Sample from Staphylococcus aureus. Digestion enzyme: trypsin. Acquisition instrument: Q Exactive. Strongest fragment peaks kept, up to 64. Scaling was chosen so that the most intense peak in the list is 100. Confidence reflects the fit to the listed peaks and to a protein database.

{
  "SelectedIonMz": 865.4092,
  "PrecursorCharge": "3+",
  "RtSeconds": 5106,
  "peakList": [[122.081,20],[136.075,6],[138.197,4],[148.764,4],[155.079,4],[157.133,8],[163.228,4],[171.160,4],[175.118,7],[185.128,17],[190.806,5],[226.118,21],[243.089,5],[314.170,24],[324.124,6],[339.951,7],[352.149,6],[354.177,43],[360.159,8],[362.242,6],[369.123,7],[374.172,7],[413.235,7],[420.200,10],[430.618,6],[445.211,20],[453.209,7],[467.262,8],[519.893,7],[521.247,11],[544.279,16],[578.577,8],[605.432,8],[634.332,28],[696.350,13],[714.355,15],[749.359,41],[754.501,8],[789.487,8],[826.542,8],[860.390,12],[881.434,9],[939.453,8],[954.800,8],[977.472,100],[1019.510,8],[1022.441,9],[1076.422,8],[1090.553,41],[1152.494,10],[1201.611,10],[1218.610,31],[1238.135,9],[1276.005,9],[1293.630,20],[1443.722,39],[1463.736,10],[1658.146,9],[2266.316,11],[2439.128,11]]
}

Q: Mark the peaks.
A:
imm(Y) 136.075
a2+ 157.133
y1+ 175.118
b2+ 185.128
int(PQ) 226.118
b3+ 314.170
int(PQQ) 354.177
int(EMV) 360.159
int(IEM) 374.172
y3+ 420.200
b4+ 445.211
int(PQQI) 467.262
y4+ 521.247
b5+ 544.279
y5+ 634.332
y6+ 749.359
y8+ 977.472
b9+ 1022.441
y9+ 1090.553
y10+ 1218.610
y12+ 1443.722

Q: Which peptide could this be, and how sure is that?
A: AIEMVEEGYEPQQIIDDLTNMR
Estimated confidence: 99%

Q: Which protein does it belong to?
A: DegV domain-containing protein (P0A0N2), residues 132 to 153 (not unique: other genes encoding it, 7).

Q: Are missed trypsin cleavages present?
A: No site was missed.

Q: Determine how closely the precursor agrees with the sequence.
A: Since the calculated m/z is 865.4086, the error works out to +0.7 ppm.